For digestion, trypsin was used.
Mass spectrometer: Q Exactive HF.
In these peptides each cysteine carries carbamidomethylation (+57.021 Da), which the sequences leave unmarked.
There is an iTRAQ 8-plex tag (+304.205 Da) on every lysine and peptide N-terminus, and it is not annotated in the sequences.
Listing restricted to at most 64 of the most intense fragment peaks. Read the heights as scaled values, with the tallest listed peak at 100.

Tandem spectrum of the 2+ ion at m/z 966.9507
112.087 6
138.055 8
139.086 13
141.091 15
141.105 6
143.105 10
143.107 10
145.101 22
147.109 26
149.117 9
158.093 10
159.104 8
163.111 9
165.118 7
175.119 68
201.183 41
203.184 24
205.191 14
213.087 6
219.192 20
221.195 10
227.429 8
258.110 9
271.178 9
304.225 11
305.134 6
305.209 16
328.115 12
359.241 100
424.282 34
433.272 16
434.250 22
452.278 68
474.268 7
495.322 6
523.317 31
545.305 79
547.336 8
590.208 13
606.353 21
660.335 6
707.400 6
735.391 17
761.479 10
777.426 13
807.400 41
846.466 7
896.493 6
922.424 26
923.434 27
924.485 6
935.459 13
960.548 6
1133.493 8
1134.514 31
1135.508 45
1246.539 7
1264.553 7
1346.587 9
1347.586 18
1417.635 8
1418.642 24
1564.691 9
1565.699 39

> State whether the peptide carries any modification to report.
Yes, the peptide carries oxidation on M3.

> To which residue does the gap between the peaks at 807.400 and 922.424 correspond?
Measured gap 115.024 versus residue mass 115.027: a match to aspartate (D).

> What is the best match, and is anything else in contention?
FAM(ox)EPDDFDADALR [near certain]

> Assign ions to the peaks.
y1 at 175.119; y3 at 359.241; y4 at 474.268; y5 at 545.305; y6 at 660.335; y7 at 807.400; y8 at 922.424; y10 at 1134.514; b1 at 452.278; b2 at 523.317; y1-NH3 at 158.093; y2-NH3 at 271.178; y11-NH3 at 1246.539; y12-CH4SO at 1346.587; b3-CH4SO at 606.353; a1 at 424.282; a2 at 495.322; int PD at 213.087; int ADA at 258.110; int PDD at 328.115; int PDDFD at 590.208; imm R-NH3 at 112.087; y8 iso1 at 923.434

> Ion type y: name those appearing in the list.
y1, y3, y4, y5, y6, y7, y8 and y10.

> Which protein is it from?
Protein disulfide-isomerase (A0A8C2N8U2), residues 605 to 618 (shared; other genes: 1).